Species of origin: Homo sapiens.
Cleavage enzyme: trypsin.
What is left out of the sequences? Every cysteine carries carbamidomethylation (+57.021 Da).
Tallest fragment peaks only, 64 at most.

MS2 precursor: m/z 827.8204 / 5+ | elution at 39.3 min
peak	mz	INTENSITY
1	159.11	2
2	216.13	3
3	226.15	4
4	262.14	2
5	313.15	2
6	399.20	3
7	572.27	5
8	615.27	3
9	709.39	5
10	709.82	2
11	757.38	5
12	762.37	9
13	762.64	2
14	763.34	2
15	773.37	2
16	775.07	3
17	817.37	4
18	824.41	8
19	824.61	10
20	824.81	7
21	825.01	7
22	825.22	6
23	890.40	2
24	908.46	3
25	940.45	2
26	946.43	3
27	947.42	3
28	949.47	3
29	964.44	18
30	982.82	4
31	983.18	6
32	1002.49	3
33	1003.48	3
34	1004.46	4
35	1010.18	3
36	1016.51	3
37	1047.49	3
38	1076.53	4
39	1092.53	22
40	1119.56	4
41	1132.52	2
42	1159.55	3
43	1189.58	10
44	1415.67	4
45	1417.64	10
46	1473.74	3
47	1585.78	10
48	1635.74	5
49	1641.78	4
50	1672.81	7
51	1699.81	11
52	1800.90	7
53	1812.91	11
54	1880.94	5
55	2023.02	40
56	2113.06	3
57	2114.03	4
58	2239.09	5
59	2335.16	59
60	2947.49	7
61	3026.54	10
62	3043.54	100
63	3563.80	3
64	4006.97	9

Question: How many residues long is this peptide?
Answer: The peptide has 39 residues.

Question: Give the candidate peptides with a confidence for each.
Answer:
1. KDVNDTGSFKPPEVASKPSGAPIIGPKPTSQNQFSEHDK | 99%

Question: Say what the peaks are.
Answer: 216.13 is a2; 226.15 is KP internal; 262.14 is y2; 313.15 is PSGA internal; 399.20 is y3; 572.27 is b5; 615.27 is y5; 773.37 is y13^2+; 775.07 is b23^3+; 817.37 is b8; 824.41 is p-17^5+; 824.61 is p-17^5+ M+1; 824.81 is p-17^5+ M+2; 825.01 is p-17^5+ M+3; 890.40 is y7; 946.43 is b9-18; 947.42 is b9-17; 949.47 is b18^2+; 964.44 is b9; 982.82 is y28^3+; 1004.46 is y8; 1092.53 is b10; 1119.56 is y21^2+; 1132.52 is y9; 1159.55 is y22-17^2+; 1189.58 is b11; 1415.67 is b13; 1417.64 is y12; 1473.74 is y28^2+; 1585.78 is b15; 1672.81 is b16; 1699.81 is y15; 1800.90 is b17; 1812.91 is y16; 1880.94 is b18-17; 2023.02 is y18; 2113.06 is b21; 2335.16 is y22; 3026.54 is y29-17; 3043.54 is y29; 3563.80 is y34; 4006.97 is y38